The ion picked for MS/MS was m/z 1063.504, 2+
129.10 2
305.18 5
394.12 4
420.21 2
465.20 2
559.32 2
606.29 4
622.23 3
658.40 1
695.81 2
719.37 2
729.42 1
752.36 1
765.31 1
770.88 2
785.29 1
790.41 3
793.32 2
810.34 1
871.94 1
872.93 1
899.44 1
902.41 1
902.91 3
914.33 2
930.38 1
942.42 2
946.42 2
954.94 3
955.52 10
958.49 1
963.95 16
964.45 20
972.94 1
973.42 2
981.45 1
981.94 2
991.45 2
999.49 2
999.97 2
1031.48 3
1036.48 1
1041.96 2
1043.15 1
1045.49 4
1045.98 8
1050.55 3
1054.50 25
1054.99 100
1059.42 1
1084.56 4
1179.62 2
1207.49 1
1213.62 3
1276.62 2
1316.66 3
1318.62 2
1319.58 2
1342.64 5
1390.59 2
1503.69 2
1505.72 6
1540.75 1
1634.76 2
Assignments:
  129.10 y1-H2O
  305.18 y3
  420.21 y4
  465.20 b9-H2O(2+)
  606.29 y5
  695.81 b13-NH3(2+)
  719.37 y6
  752.36 b14-NH3(2+)
  770.88 y13(2+)
  790.41 y7
  793.32 b8-NH3
  810.34 b8
  902.41 b16-H2O(2+)
  902.91 b16-NH3(2+)
  930.38 b9-NH3
  946.42 b17-NH3(2+)
  954.94 b17(2+)
  963.95 y17(2+)
  964.45 y17(2+) isotope
  981.45 b18-H2O(2+)
  981.94 b18-NH3(2+)
  1050.55 y9
  1054.50 p-H2O(2+)
  1054.99 p-NH3(2+)
  1059.42 b10-NH3
  1179.62 y10
  1316.66 y11
  1319.58 b12-NH3
  1390.59 b13-NH3
  1503.69 b14-NH3
  1540.75 y13
Top candidate: QAPSSDSHHEFLALWDSAK
ID confidence: secure
Competing matches: none in contention
Modified residues: none
Chemical formula: C94H136N26O31
Explained intensity: 72%
Backbone bonds with an ion: 11 of 18
Measured neutral mass: 2124.993 Da

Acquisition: Recorded for this sample: run type: standard. The data were collected using HCD fragmentation. No biological sample was used; the peptides were synthesised.